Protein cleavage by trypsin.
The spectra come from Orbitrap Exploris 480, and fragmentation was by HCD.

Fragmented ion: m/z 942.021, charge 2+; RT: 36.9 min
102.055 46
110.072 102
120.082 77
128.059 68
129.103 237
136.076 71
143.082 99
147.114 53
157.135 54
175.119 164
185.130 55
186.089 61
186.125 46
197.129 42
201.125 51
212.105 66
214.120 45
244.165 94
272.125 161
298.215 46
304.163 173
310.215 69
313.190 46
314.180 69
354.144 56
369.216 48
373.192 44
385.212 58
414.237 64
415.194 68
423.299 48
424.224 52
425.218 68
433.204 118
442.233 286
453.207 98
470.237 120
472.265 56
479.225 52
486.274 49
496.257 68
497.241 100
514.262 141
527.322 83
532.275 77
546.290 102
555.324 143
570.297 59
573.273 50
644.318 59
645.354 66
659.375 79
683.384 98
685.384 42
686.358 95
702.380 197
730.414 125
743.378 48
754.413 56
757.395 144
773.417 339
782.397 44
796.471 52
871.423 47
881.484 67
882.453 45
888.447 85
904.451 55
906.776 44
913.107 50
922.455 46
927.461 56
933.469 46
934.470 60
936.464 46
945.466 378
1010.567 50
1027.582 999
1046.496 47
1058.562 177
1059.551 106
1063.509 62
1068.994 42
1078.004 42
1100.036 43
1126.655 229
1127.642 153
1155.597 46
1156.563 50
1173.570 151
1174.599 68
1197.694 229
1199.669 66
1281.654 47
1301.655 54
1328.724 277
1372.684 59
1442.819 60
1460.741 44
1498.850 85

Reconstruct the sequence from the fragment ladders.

Precursor neutral mass is 1882.027 Da (m/z 942.021, charge state 2+).

y series read C-terminus first; origin at water plus a proton (19.018):
y1 147.114: +128.096 = K
y? 546.290: +399.176 = a gap, not read here
y? 659.375: +113.085 = L/I
y? 730.414: +71.039 = A
y? 1027.582: +297.168 = a gap, not read here
y? 1126.655: +99.073 = V
y? 1197.694: +71.039 = A
y? 1328.724: +131.030 = M
Interval from the last y ion to the full peptide (MH+): 554.31 = a gap, not read here

Stepping through the b ions from the N-terminus, beginning from a proton (1.007):
b2 143.082: +142.075 = perhaps A + A
b3 272.125: +129.043 = E
b4 385.212: +113.087 = L/I
b5 442.233: +57.021 = G
b6 555.324: +113.091 = L/I
b7 686.358: +131.034 = M
b8 757.395: +71.037 = A

Putting the steps together: (142.075 Da)ELGLMAV(297.168 Da)AL(399.176 Da)K. This is not a full sequence. I and L are not distinguished.

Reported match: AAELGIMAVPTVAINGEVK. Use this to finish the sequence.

142.075 Da is AA, whose residues add up to 142.074.
297.168 Da is PTV, whose residues add up to 297.169.
399.176 Da is NGEV, whose residues add up to 399.175.
Peptide mass: 1882.023 Da (calculated).

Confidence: secure
Annotation: 1027.582: y10 | 442.233: b5 | 1328.724: y13 | 129.103: y1-H2O | 1126.655: y11 | 1197.694: y12 | 272.125: b3 | 757.395: b8 | 555.324: b6 | 730.414: y7 | 546.290: y5 | 143.082: b2 | 686.358: b7 | 1498.850: y15 | 527.322: a6 | 659.375: y6 | 414.237: y4-H2O | 385.212: b4 | 147.114: y1 | 424.224: b5-H2O | 1010.567: y10-NH3 | 369.216: internal-AVPT | 102.055: imm(E) | 373.192: internal-GIMA